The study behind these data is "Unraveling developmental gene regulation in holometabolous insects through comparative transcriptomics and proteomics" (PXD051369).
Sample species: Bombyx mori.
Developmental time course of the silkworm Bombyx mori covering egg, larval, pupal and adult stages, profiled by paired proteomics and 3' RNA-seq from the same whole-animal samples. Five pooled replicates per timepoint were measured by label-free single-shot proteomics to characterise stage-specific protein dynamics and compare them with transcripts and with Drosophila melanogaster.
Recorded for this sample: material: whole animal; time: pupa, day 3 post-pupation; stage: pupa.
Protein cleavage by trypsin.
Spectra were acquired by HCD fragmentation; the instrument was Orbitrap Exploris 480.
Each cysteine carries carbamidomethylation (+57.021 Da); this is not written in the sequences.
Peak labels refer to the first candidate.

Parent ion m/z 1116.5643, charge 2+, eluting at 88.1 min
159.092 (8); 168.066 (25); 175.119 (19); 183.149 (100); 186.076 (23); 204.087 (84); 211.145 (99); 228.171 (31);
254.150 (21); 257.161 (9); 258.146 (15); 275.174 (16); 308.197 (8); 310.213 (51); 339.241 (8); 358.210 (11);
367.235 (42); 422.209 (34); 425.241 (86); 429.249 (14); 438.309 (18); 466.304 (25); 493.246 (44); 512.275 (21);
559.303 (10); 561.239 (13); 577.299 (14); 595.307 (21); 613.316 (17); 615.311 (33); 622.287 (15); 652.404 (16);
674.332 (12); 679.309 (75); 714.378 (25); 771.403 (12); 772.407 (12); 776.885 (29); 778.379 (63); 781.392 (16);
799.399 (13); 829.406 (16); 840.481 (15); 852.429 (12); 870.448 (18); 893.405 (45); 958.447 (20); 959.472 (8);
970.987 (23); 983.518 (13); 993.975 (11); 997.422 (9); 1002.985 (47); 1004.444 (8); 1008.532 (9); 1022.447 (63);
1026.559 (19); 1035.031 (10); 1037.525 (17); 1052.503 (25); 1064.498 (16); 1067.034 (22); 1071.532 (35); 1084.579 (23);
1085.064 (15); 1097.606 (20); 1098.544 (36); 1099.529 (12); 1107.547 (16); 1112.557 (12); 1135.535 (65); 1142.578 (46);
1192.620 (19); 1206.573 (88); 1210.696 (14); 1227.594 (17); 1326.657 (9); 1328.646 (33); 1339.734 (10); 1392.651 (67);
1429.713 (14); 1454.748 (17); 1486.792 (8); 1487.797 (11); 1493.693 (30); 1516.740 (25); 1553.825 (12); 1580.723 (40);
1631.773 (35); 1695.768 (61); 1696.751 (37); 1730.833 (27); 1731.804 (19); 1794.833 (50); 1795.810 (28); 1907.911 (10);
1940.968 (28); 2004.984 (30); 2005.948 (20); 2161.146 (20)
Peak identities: y2 +QK (275.174), y3 +M[+15.9949] (422.209), y4 +A (493.246), y5 +E (622.287), y6 +G (679.309), y7 +V (778.379), y8 +D (893.405), y9 +E (1022.447), y10 +L (1135.535), y11 +A (1206.573), y12 +W (1392.651), y13 +T (1493.693), y14 +S (1580.723), y15 +D (1695.768), y16 +V (1794.833), y17 +I (1907.911), y18 +P (2004.984), y18^2 (1002.985), y19^2 +K (1067.034), b2 +VK (228.171), b4 +PI (438.309), b6 +VD (652.404), b8 +ST (840.481), b9 +W (1026.559), b10 +A (1097.606), b11 +L (1210.696), b12 +E (1339.734), b13 +D (1454.748), b14 +V (1553.825), b16^2 +GE (870.448), y2-H2O (257.161), y2-NH3 (258.146), y3-CH4SO (358.210), y4-CH4SO (429.249), y6-CH4SO (615.311), y7-CH4SO (714.378), y8-CH4SO (829.406), y9-CH4SO (958.447), y9-H2O (1004.444), y10-CH4SO (1071.532), y11-CH4SO (1142.578), y12-CH4SO (1328.646), y14-CH4SO (1516.740), y16-CH4SO (1730.833), y18-CH4SO (1940.968), y18-CH4SO^2 (970.987), y18-H2O^2 (993.975), y19-CH4SO^2 (1035.031), b2-NH3 (211.145), b3-NH3 (308.197), PIV internal (310.213), KPI internal (339.241), PIVD internal (425.241), PIVDS internal (512.275), Imm-W (159.092)
Assignment: VKPIVDSTWALEDVGEAM[+15.9949]QK (confidence 99%)
Modified residues: oxidation on M18; Calculated mass: 2231.1144 Da; Cleavages seen: 18 of 19; Observed mass: 2231.114 Da; Residues whose order the peaks leave open: Q19-K20